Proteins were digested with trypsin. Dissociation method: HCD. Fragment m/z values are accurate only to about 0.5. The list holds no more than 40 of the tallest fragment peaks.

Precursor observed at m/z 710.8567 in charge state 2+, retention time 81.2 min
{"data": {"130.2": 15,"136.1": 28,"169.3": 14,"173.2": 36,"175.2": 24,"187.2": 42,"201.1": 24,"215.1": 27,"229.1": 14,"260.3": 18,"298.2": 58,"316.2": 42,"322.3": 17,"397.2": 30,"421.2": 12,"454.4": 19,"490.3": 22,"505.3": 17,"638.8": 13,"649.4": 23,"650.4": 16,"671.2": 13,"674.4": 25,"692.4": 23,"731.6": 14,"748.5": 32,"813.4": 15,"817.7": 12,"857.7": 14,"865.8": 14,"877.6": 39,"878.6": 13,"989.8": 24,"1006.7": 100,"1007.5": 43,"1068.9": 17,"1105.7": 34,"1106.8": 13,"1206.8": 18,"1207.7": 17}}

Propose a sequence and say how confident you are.
DVTVEEVNNVFR
Conf.: 0.99
Next best: none

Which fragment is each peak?
y8	1006.7
b3-H2O	298.2
y8 iso1	1007.5
a2	187.2
b3	316.2
y7	877.6
y9	1105.7
y6	748.5
b4-H2O	397.2
b2	215.1
y1	175.2
y5	649.4
y10	1206.8
y2	322.3
y10 iso1	1207.7
y6-NH3	731.6
y9 iso1	1106.8
y7 iso1	878.6
y3	421.2

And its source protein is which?
Glyceraldehyde-3-phosphate dehydrogenase (DR_1343, Q9RUP1), residues 248 to 259.

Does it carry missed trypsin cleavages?
Count: 0.